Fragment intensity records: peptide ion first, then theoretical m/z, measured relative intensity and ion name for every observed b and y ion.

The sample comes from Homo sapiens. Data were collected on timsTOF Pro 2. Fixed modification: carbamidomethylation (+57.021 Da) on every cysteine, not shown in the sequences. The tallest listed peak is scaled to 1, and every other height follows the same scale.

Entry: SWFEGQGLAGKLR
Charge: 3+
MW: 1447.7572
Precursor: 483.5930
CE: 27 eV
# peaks
• [357.73, 0.459] [y7^2]
• [416.30, 0.344] [y3]
• [421.19, 1.000] [b3]
• [514.80, 0.656] [y10^2]
• [714.46, 0.656] [y7]
• [735.31, 0.705] [b6]
END

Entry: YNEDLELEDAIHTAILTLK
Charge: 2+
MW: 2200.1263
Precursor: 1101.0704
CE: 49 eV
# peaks
• [260.20, 0.466] [y2]
• [361.24, 0.386] [y3]
• [474.33, 1.000] [y4]
• [522.18, 0.409] [b4]
• [587.41, 0.125] [y5]
• [635.27, 0.386] [b5]
• [759.50, 0.114] [y7]
• [764.31, 0.284] [b6]
• [877.39, 0.364] [b7]
• [896.56, 0.716] [y8]
• [1080.68, 0.330] [y10]
• [1195.70, 0.125] [y11]
• [1324.75, 0.114] [y12]
• [1437.83, 0.136] [y13]
• [1566.87, 0.273] [y14]
END

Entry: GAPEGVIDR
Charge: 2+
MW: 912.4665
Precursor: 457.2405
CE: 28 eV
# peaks
• [290.15, 0.134] [y2]
• [403.23, 0.390] [y3]
• [502.30, 0.165] [y4]
• [559.32, 1.000] [y5]
• [688.36, 0.713] [y6]
• [785.42, 0.134] [y7]
END

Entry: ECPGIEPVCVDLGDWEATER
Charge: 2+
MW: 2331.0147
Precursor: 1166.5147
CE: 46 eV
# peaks
• [290.08, 0.275] [b2]
• [304.16, 1.000] [y2]
• [405.21, 0.262] [y3]
• [444.15, 0.650] [b4]
• [476.25, 0.488] [y4]
• [557.24, 0.125] [b5]
• [605.29, 0.275] [y5]
• [686.28, 0.275] [b6]
• [791.37, 0.125] [y6]
• [882.40, 0.275] [b8]
• [963.42, 0.188] [y8]
• [1141.50, 0.675] [b10]
• [1256.53, 0.638] [b11]
• [1290.60, 0.775] [y11]
• [1450.63, 0.300] [y12]
• [1646.75, 0.513] [y14]
END

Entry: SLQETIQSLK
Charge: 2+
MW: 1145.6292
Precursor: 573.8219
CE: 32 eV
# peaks
• [201.12, 0.602] [b2]
• [260.20, 0.386] [y2]
• [329.18, 0.557] [b3]
• [347.23, 1.000] [y3]
• [458.22, 0.273] [b4]
• [475.29, 0.636] [y4]
• [559.27, 0.420] [b5]
• [588.37, 0.648] [y5]
• [672.36, 0.250] [b6]
• [689.42, 0.659] [y6]
• [818.46, 0.602] [y7]
• [946.52, 0.239] [y8]
END

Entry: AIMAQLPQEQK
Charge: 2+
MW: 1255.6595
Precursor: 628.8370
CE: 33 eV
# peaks
• [185.13, 0.108] [b2]
• [316.17, 0.265] [b3]
• [387.21, 0.112] [b4]
• [404.21, 0.211] [y3]
• [515.26, 0.090] [b5]
• [532.27, 0.278] [y4]
• [628.35, 0.049] [b6]
• [629.33, 1.000] [y5]
• [725.40, 0.135] [b7]
• [742.41, 0.161] [y6]
• [853.46, 0.175] [b8]
• [870.47, 0.099] [y7]
• [941.51, 0.260] [y8]
• [982.50, 0.103] [b9]
• [1072.55, 0.193] [y9]
END

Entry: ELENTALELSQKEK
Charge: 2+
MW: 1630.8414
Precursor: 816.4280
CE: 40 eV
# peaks
• [276.16, 0.781] [y2]
• [404.25, 0.328] [y3]
• [486.22, 0.375] [b4]
• [532.31, 0.734] [y4]
• [587.27, 0.688] [b5]
• [619.34, 0.797] [y5]
• [658.30, 0.844] [b6]
• [732.43, 0.656] [y6]
• [771.39, 0.547] [b7]
• [861.47, 0.328] [y7]
• [974.55, 0.422] [y8]
• [1045.59, 1.000] [y9]
• [1146.64, 0.422] [y10]
• [1260.68, 0.156] [y11]
• [1356.70, 0.312] [b12]
END

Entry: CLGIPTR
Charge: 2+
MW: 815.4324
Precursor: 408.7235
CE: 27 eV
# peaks
• [274.12, 0.074] [b2]
• [331.14, 0.197] [b3]
• [373.22, 0.292] [y3]
• [486.30, 0.105] [y4]
• [543.32, 1.000] [y5]
• [656.41, 0.130] [y6]
END

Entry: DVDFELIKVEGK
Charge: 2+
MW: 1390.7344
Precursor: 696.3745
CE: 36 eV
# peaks
• [215.10, 0.454] [b2]
• [330.13, 1.000] [b3]
• [333.18, 0.362] [y3]
• [432.25, 0.535] [y4]
• [477.20, 0.132] [b4]
• [560.34, 0.856] [y5]
• [606.24, 0.339] [b5]
• [673.42, 0.385] [y6]
• [719.32, 0.063] [b6]
• [786.51, 0.523] [y7]
• [832.41, 0.057] [b7]
• [915.55, 0.339] [y8]
• [960.50, 0.080] [b8]
• [1059.57, 0.057] [b9]
• [1062.62, 0.236] [y9]
• [1177.65, 0.391] [y10]
• [1188.61, 0.063] [b10]
END

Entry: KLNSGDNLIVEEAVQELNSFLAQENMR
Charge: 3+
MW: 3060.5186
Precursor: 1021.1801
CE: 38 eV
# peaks
• [306.16, 0.442] [y2]
• [356.23, 0.686] [b3]
• [420.20, 0.407] [y3]
• [431.22, 0.500] [y7^2]
• [527.80, 0.604] [b10^2]
• [548.27, 0.802] [y9^2]
• [549.24, 0.465] [y4]
• [592.32, 0.477] [b11^2]
• [605.29, 0.140] [y10^2]
• [656.84, 0.326] [b12^2]
• [677.30, 1.000] [y5]
• [692.36, 0.616] [b13^2]
• [726.35, 0.140] [y12^2]
• [729.35, 0.116] [b7]
• [748.34, 0.698] [y6]
• [839.91, 0.128] [y14^2]
• [842.44, 0.360] [b8]
• [861.42, 0.698] [y7]
• [870.44, 0.291] [b16^2]
• [926.99, 0.651] [b17^2]
• [955.52, 0.535] [b9]
• [984.01, 0.663] [b18^2]
• [1008.49, 0.244] [y8]
• [1027.52, 0.267] [b19^2]
• [1054.01, 0.604] [y18^2]
• [1054.59, 0.128] [b10]
• [1095.53, 0.488] [y9]
• [1101.06, 0.116] [b20^2]
• [1110.55, 0.256] [y19^2]
• [1157.60, 0.732] [b21^2]
• [1183.63, 0.395] [b11]
• [1193.12, 0.465] [b22^2]
• [1209.57, 0.768] [y10]
• [1257.15, 0.163] [b23^2]
• [1312.67, 0.116] [b12]
• [1321.67, 0.128] [b24^2]
• [1322.65, 0.256] [y11]
• [1353.66, 0.453] [y24^2]
• [1378.69, 0.512] [b25^2]
• [1383.71, 0.116] [b13]
• [1482.78, 0.256] [b14]
END

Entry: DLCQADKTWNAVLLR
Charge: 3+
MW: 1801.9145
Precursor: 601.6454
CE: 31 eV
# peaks
• [288.20, 1.000] [y2]
• [401.29, 0.266] [y3]
• [500.36, 0.646] [y4]
• [517.21, 0.949] [b4]
• [571.39, 0.696] [y5]
• [685.44, 0.544] [y6]
• [707.89, 0.316] [y12^2]
• [831.37, 0.468] [b7]
• [871.51, 0.139] [y7]
• [972.56, 0.418] [y8]
• [1215.68, 0.532] [y10]
• [1286.72, 0.329] [y11]
END